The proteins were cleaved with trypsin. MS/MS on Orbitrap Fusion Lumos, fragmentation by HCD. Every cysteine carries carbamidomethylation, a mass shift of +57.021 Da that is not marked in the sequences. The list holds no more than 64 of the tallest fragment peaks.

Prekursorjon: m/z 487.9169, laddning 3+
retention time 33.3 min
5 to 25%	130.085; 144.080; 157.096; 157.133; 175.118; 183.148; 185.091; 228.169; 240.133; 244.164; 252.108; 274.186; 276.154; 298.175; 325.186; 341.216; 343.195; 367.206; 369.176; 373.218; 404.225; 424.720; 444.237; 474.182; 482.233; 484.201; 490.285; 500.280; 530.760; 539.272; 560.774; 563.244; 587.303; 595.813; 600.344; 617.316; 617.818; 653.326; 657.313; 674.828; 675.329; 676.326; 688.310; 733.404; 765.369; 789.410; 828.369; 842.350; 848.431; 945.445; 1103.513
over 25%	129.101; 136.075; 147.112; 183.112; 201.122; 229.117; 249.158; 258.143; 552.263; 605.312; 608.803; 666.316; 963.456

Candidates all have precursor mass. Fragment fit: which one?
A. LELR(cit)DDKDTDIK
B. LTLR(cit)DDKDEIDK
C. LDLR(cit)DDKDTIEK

Choice C, LDLR(cit)DDKDTIEK. Ion matches (b and y): 2 for A, 3 for B and 14 for C.

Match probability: 90%
Labelled peaks: [(129.101, "y1-18"), (130.085, "y1-17"), (147.112, "y1"), (201.122, "a2"), (229.117, "b2"), (258.143, "y2-18"), (276.154, "y2"), (367.206, "y6(2+)"), (424.720, "y7(2+)"), (474.182, "DDKD internal"), (482.233, "y8(2+)"), (490.285, "y4"), (552.263, "y9-17(2+)"), (560.774, "y9(2+)"), (587.303, "y5-18"), (605.312, "y5"), (608.803, "y10-17(2+)"), (617.316, "y10(2+)"), (666.316, "y11-17(2+)"), (674.828, "y11(2+)"), (675.329, "y11(2+) iso1"), (733.404, "y6"), (848.431, "y7"), (945.445, "y8-18"), (963.456, "y8"), (1103.513, "y9-17")]